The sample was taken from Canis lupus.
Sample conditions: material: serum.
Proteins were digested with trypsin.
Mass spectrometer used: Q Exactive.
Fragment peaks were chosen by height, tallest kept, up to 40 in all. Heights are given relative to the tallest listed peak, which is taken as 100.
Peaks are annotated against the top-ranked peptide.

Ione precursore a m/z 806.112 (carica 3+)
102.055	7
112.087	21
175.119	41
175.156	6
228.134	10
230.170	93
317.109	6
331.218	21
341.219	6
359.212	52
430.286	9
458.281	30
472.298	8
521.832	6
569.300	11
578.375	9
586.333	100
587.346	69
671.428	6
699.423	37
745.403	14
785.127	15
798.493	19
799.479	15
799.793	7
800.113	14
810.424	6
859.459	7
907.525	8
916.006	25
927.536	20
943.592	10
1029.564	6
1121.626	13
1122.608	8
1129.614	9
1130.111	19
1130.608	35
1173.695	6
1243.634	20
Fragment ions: 175.119 = y1 | 943.592 = y7 | 472.298 = y7²⁺ | 521.832 = y8²⁺ | 578.375 = y9²⁺ | 1029.564 = y18²⁺ | 359.212 = b1 | 458.281 = b2 | 586.333 = b3 | 916.006 = b13²⁺ | 569.300 = y6-NH3 | 331.218 = a1 | 430.286 = a2 | 800.113 = precursor-H2O³⁺ | 228.134 = VQ internal | 317.109 = SGGD internal | 102.055 = E immonium | 112.087 = R-NH3 immonium | 230.170 = cleaved tag
Best match: [TMT6plex]-EVQMVESGGDLVK[TMT6plex]PGGSLR (confidence 90%)
PTMs: a TMT 6/10/11-plex tag on the N-terminus and a TMT 6/10/11-plex tag on K13
Monoisotopic mass: 2415.3197 Da
Matched intensity: 58%
Backbone bonds with an ion: 8 of 18
Measured neutral mass: 2415.314 Da